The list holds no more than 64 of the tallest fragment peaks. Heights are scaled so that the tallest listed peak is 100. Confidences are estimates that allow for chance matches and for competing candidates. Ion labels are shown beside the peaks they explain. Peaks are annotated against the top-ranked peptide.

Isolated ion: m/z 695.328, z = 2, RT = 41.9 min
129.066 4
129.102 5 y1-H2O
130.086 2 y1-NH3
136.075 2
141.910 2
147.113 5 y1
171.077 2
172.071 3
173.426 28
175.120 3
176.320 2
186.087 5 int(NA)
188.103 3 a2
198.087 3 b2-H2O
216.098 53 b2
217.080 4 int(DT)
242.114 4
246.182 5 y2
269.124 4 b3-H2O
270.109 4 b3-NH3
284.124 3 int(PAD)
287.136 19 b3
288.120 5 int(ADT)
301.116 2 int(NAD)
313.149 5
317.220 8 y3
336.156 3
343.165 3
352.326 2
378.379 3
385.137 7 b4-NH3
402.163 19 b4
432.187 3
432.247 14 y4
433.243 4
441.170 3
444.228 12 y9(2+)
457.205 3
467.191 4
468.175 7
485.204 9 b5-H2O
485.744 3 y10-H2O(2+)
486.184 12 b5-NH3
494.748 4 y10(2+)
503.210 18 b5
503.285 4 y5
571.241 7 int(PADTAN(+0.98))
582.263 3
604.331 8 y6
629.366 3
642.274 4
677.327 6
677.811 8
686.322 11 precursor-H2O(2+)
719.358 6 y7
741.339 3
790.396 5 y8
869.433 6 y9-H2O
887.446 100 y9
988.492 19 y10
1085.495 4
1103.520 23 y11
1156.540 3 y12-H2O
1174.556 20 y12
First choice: TNADTPADTAN(+0.98)AVK
Reliability: secure, 99%
Chemical formula: C56H92N16O25 | Share of listed intensity explained: 79% | Backbone bonds with an ion: 12 of 13 | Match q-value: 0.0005 | Source protein: Pyruvate, phosphate dikinase (ppdK, C0CX47) | Position in protein: 540-553 | Stretches of unproven order: T1-N2

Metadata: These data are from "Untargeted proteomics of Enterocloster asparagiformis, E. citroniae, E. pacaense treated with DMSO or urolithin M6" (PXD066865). Experimental condition: material: cell lysate; treatment: vehicle (DMSO); time: 4 h. The proteins were cleaved with trypsin. The instrument was Orbitrap Fusion.